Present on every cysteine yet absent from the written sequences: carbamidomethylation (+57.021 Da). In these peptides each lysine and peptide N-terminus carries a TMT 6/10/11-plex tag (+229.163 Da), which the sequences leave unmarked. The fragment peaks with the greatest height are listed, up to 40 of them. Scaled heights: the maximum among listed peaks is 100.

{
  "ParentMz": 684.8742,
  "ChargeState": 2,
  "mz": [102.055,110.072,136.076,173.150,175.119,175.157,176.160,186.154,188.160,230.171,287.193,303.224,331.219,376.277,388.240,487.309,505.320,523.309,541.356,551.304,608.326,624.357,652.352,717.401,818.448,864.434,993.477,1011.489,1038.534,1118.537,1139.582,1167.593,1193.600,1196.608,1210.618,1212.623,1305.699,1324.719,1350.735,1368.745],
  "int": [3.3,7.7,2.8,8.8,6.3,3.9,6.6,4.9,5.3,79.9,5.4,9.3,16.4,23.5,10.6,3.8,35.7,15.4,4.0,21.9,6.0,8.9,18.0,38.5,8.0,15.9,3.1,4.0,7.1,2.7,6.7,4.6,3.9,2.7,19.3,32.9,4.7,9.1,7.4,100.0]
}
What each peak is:
  376.28 y1 +K
  505.32 y2 +E
  717.40 y4 +PD
  818.45 y5 +T
  1038.53 y7 +GY
  331.22 b1 +T
  388.24 b2 +G
  551.30 b3 +Y
  652.35 b4 +T
  864.43 b6 +PD
  993.48 b7 +E
  487.31 y2-H2O
  303.22 a1
  523.31 a3
  624.36 a4
  1368.75 prec
  102.06 immonium E
  136.08 immonium Y
  230.17 whole tag
Possible peptides:
1. TGYTPDEK (confidence 99%)
Modifications: only the fixed ones
Formula: C55[13C]8H99N11[15N]2O20
Precursor error: +0.0 ppm
Matched intensity: 73%
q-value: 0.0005
Neutral mass: 1367.734 Da
Order not fixed by the main ion series: P5-D6

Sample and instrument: Species: Homo sapiens. Sample conditions: strain: iPSC line with NKX2-1 GFP and SFTPC tdTomato reporters; material: iPSC-derived alveolar epithelial type 2 cells; genotype: doxycycline-inducible KRAS G12D in AAVS1; extract: whole proteome; tmt mix: doxycycline vs vehicle. For digestion, trypsin was used. Instrument | Q Exactive HF-X. Charge deconvolution was applied to those fragments whose charge was readable.